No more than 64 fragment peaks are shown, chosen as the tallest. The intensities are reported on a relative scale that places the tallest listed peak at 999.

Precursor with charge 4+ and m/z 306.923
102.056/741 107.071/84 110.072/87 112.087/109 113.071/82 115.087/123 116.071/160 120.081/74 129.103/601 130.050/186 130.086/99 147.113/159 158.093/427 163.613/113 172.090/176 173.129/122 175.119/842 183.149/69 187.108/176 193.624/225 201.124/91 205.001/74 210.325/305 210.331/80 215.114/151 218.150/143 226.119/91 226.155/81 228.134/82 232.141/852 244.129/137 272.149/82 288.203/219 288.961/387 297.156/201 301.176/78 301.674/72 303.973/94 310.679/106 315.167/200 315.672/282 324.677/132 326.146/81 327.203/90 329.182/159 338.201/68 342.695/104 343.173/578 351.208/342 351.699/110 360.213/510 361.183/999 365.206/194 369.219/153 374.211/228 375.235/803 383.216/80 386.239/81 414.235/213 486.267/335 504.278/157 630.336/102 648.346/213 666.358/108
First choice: EKLHGTVVEGR
Confidence in the match: 99%
Modifications: none | Formula: C52H89N17O17 | Calculated monoisotopic mass: 1223.6622 Da | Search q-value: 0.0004
Ion assignments:
175.119: y1 +R
232.141: y2 +G
361.183: y3 +E
666.358: b6
383.216: b7(2+) +V
158.093: y1-17
215.114: y2-17
343.173: y3-18
172.090: y3-18(2+)
648.346: b6-18
324.677: b6-18(2+)
374.211: b7-18(2+)
102.056: a1
110.072: H immonium
112.087: R-17 immonium

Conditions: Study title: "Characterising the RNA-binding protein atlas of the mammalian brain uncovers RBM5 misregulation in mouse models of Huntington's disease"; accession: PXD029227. Species of origin: Mus musculus. Sample conditions: material: brain hemisphere dissociated cells; genotype: wild type (R6/2 littermate); treatment: UV cross-linked (254 nm); extract: oligo(dT) pull-down of RNA-bound peptides; method: Q Exactive HF, C18 nanoLC, DDA. Proteolysis: trypsin. Fragmentation method: HCD.